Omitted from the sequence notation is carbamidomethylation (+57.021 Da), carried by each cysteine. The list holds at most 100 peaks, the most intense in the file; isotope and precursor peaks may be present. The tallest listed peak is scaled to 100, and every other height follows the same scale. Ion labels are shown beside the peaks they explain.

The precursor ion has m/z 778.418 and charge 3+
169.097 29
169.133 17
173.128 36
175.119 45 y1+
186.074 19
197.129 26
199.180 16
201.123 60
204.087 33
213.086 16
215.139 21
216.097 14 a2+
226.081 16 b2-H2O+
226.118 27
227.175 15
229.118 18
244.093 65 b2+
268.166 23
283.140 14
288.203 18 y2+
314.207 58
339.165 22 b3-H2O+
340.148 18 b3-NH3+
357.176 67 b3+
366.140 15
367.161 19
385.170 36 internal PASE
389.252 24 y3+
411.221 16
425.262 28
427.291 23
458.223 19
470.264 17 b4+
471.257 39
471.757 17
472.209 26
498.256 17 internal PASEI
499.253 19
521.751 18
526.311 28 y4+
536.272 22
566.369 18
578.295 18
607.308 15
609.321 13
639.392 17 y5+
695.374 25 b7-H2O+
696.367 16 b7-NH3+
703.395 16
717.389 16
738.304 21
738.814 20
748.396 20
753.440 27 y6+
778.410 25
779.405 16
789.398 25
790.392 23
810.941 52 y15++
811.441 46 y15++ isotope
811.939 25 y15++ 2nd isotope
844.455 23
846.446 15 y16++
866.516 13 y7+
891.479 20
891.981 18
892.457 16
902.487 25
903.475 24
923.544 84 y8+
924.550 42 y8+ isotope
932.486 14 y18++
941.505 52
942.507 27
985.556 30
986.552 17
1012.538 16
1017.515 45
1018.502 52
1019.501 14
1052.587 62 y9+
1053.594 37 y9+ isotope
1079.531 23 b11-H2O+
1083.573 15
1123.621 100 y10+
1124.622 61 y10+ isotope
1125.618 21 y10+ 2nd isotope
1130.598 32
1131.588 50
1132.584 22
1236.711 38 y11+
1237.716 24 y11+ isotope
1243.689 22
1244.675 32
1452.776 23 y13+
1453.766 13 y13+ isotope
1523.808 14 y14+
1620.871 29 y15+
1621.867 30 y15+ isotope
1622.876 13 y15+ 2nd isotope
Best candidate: QDLLTAAPASEIAEGLNLHTIR (high, 99%)
Mods: none | Formula: C101H169N29O34 | Matched intensity: 46% | Backbone bonds with an ion: 18 of 21 | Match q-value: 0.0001 | Protein: ADP-ribosylation factor-like protein 3 (ARL3, P36405) | Protein's organism: Homo sapiens | Observed mass: 2332.232 Da | Stretches of unproven order: Q1-D2, T5-A6, S10-E11

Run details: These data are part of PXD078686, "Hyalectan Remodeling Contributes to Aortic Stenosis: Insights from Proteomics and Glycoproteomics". organism=Homo sapiens. Experimental condition: material: aortic valve leaflet; extract: 4 M guanidine hydrochloride extract (core matrisome), deglycosylated. Enzymatic digestion was performed using trypsin. MS2 spectra: HCD, acquired on Q Exactive HF.